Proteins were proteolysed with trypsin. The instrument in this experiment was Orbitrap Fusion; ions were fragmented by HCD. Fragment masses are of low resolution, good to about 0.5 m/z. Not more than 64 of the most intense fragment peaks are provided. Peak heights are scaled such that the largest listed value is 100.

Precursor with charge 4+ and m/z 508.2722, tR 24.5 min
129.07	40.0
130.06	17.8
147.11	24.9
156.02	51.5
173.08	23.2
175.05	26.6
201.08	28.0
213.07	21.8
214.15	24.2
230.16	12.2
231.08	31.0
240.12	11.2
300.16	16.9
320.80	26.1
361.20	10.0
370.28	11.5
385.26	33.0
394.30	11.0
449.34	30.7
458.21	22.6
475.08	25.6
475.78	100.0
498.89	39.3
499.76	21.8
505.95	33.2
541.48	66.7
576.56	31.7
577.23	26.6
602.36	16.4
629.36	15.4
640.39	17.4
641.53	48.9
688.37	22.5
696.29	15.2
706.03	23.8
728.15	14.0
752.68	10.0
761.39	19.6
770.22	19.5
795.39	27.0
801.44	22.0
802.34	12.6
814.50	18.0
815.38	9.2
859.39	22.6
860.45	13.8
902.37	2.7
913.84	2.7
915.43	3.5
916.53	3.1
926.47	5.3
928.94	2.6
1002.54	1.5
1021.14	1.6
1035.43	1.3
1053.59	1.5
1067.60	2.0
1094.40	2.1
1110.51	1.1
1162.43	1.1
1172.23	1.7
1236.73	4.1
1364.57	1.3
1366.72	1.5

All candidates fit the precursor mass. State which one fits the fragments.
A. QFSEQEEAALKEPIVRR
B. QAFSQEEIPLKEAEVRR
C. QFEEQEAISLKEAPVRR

Choice A, QFSEQEEAALKEPIVRR.

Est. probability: 0.99
Annotated peaks: [(175.05, "y1"), (320.80, "y5(2+)"), (385.26, "y10(3+) or y6(2+)"), (449.34, "y7(2+)"), (475.08, "b4-17 or b8(2+)"), (505.95, "y8(2+)"), (541.48, "y9(2+)"), (576.56, "y10(2+)"), (602.36, "b5-18"), (640.39, "y5"), (641.53, "y11(2+)"), (696.29, "b12(2+)"), (706.03, "y12(2+)"), (770.22, "y13(2+)"), (928.94, "b16(2+)")]